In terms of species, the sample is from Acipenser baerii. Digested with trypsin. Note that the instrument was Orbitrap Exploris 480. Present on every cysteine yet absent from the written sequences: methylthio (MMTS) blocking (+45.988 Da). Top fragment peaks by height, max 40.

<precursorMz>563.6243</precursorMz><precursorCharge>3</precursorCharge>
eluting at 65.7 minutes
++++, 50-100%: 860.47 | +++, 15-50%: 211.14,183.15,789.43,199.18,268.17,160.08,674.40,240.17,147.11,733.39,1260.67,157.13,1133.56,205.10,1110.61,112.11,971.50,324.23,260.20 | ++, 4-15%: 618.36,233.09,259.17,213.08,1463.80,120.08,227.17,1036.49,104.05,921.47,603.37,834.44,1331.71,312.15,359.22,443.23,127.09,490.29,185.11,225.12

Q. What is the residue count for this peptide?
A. Number of residues: 15.

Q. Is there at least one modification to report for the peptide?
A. None to report.

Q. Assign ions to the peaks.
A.
mz,ion
147.11,y1
733.39,y6
1133.56,y10
205.10,a2
324.23,PIL internal
260.20,y2
618.36,y5
233.09,b2
1036.49,y9
104.05,imm. M
921.47,y8
834.44,y7
443.23,b4

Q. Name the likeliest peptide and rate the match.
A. MTPILPDSTDMNILK
Assignment confidence: almost certain
Other possibilities: n/a

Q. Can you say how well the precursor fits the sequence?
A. Error -0.8 ppm vs. calculated m/z 563.6248.